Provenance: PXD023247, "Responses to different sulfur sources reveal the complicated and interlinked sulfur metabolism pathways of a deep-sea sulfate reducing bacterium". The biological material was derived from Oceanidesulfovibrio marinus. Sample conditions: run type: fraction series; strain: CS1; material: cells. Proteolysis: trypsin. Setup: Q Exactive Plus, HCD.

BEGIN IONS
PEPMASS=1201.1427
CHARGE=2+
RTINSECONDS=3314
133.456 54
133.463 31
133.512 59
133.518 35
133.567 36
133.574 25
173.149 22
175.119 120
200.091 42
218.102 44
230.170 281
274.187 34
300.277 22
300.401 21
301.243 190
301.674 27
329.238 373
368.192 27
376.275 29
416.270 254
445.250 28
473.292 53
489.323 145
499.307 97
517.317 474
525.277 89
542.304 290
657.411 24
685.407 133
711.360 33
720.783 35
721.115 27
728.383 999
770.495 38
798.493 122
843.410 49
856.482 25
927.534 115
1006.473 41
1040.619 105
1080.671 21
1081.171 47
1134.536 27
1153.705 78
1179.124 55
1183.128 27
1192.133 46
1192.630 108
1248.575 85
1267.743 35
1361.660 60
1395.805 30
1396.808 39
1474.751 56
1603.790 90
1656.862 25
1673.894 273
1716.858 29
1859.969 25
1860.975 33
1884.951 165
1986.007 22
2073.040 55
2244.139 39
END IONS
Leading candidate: (tmt)-VSTPAIELLNQYDWPGNVR
Assignment confidence: 99%
Other possibilities: none
PTMs: a TMT 6/10/11-plex tag on the N-terminus | Chemical formula: C106[13C]4H170N27[15N]O32 | Precursor error: +2.8 ppm | Intensity explained: 87% | Species: Oceanidesulfovibrio marinus | Neutral mass: 2400.271 Da | Residues the ladder does not order: P4-A5, G16-N17
Interpreted peaks: 175.119 = y1, 230.170 = tag ion, 274.187 = y2, 301.243 = a1, 329.238 = b1, 368.192 = int(PGNV), 416.270 = b2, 445.250 = y4, 489.323 = a3, 499.307 = b3-H2O, 517.317 = b3, 525.277 = y5-NH3, 542.304 = y5, 657.411 = a5, 685.407 = b5, 711.360 = y6-NH3, 728.383 = y6, 770.495 = a6, 798.493 = b6, 843.410 = y7, 927.534 = b7, 1006.473 = y8, 1040.619 = b8, 1134.536 = y9, 1153.705 = b9, 1192.133 = prec-H2O^2, 1192.630 = prec-NH3^2, 1248.575 = y10, 1267.743 = b10, 1361.660 = y11, 1395.805 = b11, 1396.808 = b11+i, 1474.751 = y12, 1603.790 = y13, 1656.862 = b13-NH3, 1673.894 = b13, 1716.858 = y14, 1859.969 = b14, 1860.975 = b14+i, 1884.951 = y16, 1986.007 = y17, 2073.040 = y18